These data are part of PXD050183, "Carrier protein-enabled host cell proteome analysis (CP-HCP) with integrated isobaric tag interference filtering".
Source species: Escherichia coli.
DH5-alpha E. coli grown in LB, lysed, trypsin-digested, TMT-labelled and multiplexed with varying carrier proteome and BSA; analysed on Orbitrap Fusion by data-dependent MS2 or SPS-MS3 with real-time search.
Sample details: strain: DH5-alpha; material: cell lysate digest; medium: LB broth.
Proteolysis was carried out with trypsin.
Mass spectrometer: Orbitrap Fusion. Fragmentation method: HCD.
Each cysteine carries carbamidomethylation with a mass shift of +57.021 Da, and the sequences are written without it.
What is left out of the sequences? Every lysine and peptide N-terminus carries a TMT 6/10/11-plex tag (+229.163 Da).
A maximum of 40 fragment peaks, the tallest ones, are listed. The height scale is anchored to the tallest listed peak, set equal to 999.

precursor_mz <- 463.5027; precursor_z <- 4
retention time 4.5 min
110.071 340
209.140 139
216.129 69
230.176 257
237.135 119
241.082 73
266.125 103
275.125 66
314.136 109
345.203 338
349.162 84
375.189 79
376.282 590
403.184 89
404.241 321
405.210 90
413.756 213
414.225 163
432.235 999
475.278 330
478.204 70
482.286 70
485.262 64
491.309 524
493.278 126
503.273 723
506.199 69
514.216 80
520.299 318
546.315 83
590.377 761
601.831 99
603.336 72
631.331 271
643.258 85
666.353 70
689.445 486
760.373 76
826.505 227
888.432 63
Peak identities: imm(H) at 110.07; internal HV-CO at 209.14; internal HV at 237.14; internal AGH at 266.13; internal HH at 275.13; b1 at 345.20; y1 at 376.28; a2 at 404.24; y5²⁺ at 413.76; b2-H2O at 414.23; b2 at 432.24; a3 at 475.28; y6²⁺ at 482.29; b3-H2O at 485.26; y2 at 491.31; b3 at 503.27; y8²⁺ at 546.32; y3 at 590.38; y9-H2O²⁺ at 601.83; a4 at 603.34; b4 at 631.33; y10-NH3²⁺ at 666.35; y4 at 689.45; b5 at 760.37; y5 at 826.51; b7 at 888.43
Proposed peptides:
1. DSAQEAGHHVVDK, confident, 99%
PTMs: only the fixed ones; Formula: C73[13C]8H129N21[15N]2O26; Error: +6.9 ppm; Share of listed intensity explained: 82%; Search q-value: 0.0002; Neutral mass: 1849.982 Da; Residues whose order the peaks leave open: A6-G7